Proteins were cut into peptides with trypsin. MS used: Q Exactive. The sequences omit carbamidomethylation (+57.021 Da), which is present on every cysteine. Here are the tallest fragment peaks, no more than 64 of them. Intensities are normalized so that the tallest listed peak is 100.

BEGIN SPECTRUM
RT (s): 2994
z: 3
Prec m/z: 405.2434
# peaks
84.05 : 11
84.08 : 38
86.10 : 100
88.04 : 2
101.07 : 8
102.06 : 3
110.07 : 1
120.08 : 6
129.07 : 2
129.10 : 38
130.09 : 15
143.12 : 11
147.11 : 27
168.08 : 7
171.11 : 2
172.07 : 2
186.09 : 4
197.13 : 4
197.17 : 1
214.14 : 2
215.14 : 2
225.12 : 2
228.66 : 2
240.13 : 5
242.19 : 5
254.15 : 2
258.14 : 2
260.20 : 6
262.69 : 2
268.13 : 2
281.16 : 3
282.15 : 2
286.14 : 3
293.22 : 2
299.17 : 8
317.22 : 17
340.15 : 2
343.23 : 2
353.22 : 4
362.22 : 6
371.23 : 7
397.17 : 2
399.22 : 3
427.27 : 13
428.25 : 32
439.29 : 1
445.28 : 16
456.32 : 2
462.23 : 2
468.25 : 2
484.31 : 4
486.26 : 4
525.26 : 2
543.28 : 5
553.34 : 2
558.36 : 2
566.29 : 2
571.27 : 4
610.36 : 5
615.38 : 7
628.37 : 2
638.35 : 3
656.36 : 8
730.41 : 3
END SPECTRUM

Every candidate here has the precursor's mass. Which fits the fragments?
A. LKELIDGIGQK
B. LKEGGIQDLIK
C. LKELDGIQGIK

C, which is LKELDGIQGIK. Looking at matched b and y ions, we get 6 for A, 5 for B and 11 for C.

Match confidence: secure, 99%
Assignments: 84.05: imm E-H2O; 84.08: imm K-NH3; 86.10: imm L/I; 88.04: imm D; 101.07: imm Q; 102.06: imm E; 129.10: y_1-H2O; 130.09: y_1-NH3; 143.12: internal GI-CO; 147.11: y_1; 171.11: internal GI; 186.09: internal QG; 240.13: internal KE-H2O; 242.19: b_2; 258.14: internal KE; 260.20: y_2; 286.14: internal LDG; 299.17: internal GIQ; 317.22: y_3; 343.23: a_3; 353.22: b_3-H2O; 371.23: b_3; 399.22: internal LDGI; 427.27: y_4-H2O; 428.25: y_4-NH3; 445.28: y_4; 456.32: a_4; 484.31: b_4; 486.26: internal KELD; 558.36: y_5; 615.38: y_6; 628.37: a_6; 638.35: b_6-H2O; 656.36: b_6; 730.41: y_7